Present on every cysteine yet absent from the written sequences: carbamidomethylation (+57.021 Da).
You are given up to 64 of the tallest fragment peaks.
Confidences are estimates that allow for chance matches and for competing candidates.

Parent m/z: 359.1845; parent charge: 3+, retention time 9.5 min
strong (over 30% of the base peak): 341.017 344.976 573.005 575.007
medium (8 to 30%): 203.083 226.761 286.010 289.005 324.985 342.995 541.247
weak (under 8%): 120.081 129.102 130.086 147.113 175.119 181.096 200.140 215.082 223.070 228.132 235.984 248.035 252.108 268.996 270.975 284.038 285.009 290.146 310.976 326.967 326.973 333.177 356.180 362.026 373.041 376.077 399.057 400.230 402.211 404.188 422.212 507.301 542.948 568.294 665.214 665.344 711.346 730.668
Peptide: HNLGIHNDR [0.90]
Molecular formula: C44H70N18O14
Error: -0.2 ppm
Explained intensity: 9%
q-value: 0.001
Residues whose order the peaks leave open: H1-N2
Annotation: 175.12 [y1]; 252.11 [b2]; 290.15 [y2]; 356.18 [y6 2+]; 404.19 [y3]; 422.21 [b4]; 541.25 [y4]; 711.35 [y6]

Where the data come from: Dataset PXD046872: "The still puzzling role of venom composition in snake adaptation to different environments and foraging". Pooled venom per species (30 µg) reduced, alkylated, FASP trypsin digestion, StageTip C18 desalting; 100 ng injected in triplicate on PepMap Neo C18 nanoLC, Orbitrap Exploris 480, positive DDA top-20 HCD. Sample conditions: material: venom (pooled per species); extract: in-solution tryptic digest (FASP); setting: wild-caught, Amazon rainforest. The protease here was trypsin. What were the spectra measured on? Orbitrap Exploris 480.